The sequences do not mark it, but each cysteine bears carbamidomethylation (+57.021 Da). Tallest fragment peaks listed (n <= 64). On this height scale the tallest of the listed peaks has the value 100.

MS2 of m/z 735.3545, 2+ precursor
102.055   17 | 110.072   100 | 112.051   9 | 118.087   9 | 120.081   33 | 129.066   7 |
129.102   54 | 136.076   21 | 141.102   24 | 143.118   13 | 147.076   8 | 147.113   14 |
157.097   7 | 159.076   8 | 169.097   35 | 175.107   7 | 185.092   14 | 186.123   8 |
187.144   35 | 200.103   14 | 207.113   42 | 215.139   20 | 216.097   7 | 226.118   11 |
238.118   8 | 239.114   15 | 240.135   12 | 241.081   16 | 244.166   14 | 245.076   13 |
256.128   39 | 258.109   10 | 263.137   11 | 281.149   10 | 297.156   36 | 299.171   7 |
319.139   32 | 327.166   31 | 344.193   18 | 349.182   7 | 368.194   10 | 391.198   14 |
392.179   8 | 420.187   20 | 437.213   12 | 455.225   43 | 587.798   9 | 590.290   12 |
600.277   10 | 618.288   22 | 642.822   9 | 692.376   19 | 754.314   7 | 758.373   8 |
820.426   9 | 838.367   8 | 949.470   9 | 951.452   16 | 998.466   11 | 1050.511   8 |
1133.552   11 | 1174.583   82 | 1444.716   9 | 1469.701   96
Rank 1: TLEQHDNIVTHY 85%
Elemental formula: C64H96N18O22; Monoisotopic mass: 1468.6947 Da; Explained intensity: 31%; Backbone bonds with an ion: 6 of 11; Protein: General vesicular transport factor p115 (Uso1, Q9Z1Z0); Protein positions: 644-655; Species: Mus musculus; Neutral mass: 1468.694 Da; Termini: one end was not made by the enzyme; Stretches of unproven order: T1-L2, E3-Q4, H5-N7, H11-Y12
Identified fragments: imm E 102.06, imm H 110.07, imm Y 136.08, a2 187.14, b2 215.14, y2 319.14, y3 420.19, b7 838.37, b8 951.45, y8 998.47, b9 1050.51, b10-H2O 1133.55, parent 1469.70

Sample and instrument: The sample analysed here came from Mus musculus. Conditions of this sample: strain: NOD; material: pancreatic islets. The protease used was trypsin. Data were collected on timsTOF. Where isotope peaks gave a fragment's charge, it was converted to its singly charged m/z.